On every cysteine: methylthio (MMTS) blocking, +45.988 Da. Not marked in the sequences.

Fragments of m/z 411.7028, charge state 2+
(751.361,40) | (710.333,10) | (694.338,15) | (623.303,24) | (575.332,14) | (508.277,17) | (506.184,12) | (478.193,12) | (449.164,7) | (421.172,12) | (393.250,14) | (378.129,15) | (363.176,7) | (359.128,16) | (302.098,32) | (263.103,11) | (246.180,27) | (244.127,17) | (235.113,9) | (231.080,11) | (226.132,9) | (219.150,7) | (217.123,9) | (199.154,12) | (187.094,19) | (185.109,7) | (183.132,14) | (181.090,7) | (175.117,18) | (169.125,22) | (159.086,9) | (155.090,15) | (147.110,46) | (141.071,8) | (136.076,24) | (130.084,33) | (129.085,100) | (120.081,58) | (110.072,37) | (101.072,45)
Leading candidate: AGADDFVK
How sure: confident, 99%
Alternative assignments: none found
Modifications: none | Formula: C36H55N9O13 | Precursor mass error: -1.1 ppm | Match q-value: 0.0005 | Precursor neutral mass: 821.391 Da | Order taken from the database: none
Identified fragments:
101.072: a2
120.081: immonium F
130.084: y1-NH3
147.110: y1
246.180: y2
302.098: internal ADD
378.129: internal DDF
393.250: y3
449.164: internal ADDF
508.277: y4
623.303: y5
694.338: y6
751.361: y7

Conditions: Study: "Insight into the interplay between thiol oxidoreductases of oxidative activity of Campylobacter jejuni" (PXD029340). Sample source (organism): Campylobacter jejuni subsp. jejuni 81116. Recorded for this sample: strain: 81116; genome: CP000814; material: cells; extract: periplasmic proteins (osmotic shock, TCA precipitation); medium: BHI with 5% fetal bovine serum; time: 16-18 h; setting: microaerobic, 37 °C. Digestion enzyme: trypsin. Which instrument? Q Exactive.